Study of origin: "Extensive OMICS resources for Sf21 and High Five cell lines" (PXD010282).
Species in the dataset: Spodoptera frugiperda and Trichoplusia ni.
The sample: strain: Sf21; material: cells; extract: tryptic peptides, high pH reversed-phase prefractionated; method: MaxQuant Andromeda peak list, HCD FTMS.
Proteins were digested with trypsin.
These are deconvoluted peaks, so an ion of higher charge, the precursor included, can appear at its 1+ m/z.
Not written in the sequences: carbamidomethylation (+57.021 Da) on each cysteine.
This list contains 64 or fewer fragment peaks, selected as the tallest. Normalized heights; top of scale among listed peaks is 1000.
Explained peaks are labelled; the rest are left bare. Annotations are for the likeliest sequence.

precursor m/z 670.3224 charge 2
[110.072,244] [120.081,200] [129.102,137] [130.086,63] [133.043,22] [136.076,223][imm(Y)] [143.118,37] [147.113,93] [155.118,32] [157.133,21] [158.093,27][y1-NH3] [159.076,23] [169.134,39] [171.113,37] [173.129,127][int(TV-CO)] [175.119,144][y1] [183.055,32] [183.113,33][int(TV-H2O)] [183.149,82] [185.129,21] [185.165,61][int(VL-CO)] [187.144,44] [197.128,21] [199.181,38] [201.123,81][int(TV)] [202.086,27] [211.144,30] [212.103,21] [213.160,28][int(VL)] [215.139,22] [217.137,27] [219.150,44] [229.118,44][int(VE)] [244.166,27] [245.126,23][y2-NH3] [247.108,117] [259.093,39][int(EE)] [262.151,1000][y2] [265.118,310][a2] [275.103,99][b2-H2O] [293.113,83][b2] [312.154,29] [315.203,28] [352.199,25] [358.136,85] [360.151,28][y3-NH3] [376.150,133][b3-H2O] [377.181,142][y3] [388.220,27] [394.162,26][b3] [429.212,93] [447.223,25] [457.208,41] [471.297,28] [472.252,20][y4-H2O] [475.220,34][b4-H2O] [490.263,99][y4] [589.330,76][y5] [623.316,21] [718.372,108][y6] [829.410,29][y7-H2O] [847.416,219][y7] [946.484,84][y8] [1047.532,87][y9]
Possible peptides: {"EYTVEEVLN[+0.9840]SR": 0.99}
Modifications: deamidation on N9; Molecular formula: C57H90N14O23; Theoretical neutral mass: 1338.6303 Da; Bonds covered: 9 of 10